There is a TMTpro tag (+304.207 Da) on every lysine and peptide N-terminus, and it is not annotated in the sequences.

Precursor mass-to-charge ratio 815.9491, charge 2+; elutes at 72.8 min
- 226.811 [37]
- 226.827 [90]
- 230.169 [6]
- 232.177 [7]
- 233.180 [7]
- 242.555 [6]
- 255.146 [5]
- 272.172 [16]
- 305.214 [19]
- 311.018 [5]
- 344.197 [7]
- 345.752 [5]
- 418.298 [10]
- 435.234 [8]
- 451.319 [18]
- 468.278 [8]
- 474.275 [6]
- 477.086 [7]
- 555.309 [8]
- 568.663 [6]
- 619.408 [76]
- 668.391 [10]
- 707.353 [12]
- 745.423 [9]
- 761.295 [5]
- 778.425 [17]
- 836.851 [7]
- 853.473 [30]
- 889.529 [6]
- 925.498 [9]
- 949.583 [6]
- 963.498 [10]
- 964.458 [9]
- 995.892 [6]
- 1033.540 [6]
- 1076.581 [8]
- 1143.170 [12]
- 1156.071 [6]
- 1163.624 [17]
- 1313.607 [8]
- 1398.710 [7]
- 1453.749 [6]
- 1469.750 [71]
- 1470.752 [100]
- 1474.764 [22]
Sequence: YSIGQPFVYPR
How sure: secure, 99%
Mods: only the fixed ones | Formula: C72[13C]7H116N16[15N]2O19 | Error: -0.2 ppm | Explained intensity: 21% | Bond coverage: 6 of 10 | Measured neutral mass: 1629.884 Da | Stretches of unproven order: G4-Q5, P6-V8, P10-R11
Fragment matches:
- b5, 853.473
- cleaved tag, 305.214
- y6, 778.425
- y10, 1163.624
- y2, 272.172
- y8, 963.498
- b3, 668.391
- y9, 1076.581
- y3, 435.234
- b2, 555.309
- b1, 468.278
- y2-NH3, 255.146

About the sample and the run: Peptides were generated by digestion with trypsin. The spectra were recorded on Orbitrap Fusion Lumos.